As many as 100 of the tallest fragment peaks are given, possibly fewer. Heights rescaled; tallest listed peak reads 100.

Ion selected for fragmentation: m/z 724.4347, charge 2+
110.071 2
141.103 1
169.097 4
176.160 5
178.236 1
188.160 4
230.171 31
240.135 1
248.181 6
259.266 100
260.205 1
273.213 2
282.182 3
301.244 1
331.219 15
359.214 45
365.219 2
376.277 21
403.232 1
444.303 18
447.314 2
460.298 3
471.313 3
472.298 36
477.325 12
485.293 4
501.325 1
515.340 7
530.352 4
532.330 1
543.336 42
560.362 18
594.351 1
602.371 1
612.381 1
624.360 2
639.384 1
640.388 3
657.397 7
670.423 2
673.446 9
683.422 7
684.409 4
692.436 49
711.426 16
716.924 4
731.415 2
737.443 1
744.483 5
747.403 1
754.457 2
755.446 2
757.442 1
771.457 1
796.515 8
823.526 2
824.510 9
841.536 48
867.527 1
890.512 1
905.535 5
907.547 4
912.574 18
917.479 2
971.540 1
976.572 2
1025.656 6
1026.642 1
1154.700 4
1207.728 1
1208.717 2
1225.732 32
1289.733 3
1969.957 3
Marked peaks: 376.277 -> y1, 477.325 -> y2, 624.360 -> y3, 737.443 -> y4, 905.535 -> y6, 976.572 -> y7, 359.214 -> b1, 472.298 -> b2, 543.336 -> b3, 640.388 -> b4, 711.426 -> b5, 824.510 -> b6, 971.540 -> b7, 460.298 -> y2-NH3, 560.362 -> y3-CH4SO, 673.446 -> y4-CH4SO, 744.483 -> y5-CH4SO, 841.536 -> y6-CH4SO, 912.574 -> y7-CH4SO, 1025.656 -> y8-CH4SO, 907.547 -> b7-CH4SO, 331.219 -> a1, 444.303 -> a2, 515.340 -> a3, 796.515 -> a6, 692.436 -> parent-CH4SO^2+, 240.135 -> int APA, 282.182 -> int IAP, 230.171 -> intact tag
Best candidate: [TMT6plex]-EIAPALM[Oxidation]TK[TMT6plex] (firm)
Formula: C59[13C]8H116N12[15N]2O18S | Calculated mass: 1446.8522 Da | Precursor error: +1.8 ppm | Intensity explained: 65% | Bonds covered: 8 of 8 | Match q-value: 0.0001 | Taxon: Bacillus subtilis

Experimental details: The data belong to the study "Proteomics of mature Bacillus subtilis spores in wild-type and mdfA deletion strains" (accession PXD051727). The sample is from Bacillus subtilis PY79. The sample: strain: PY79; material: mature spores; extract: high pH reversed-phase peptide fraction; fraction: 4. Proteins were proteolysed with trypsin. The peptides were measured on Orbitrap Fusion.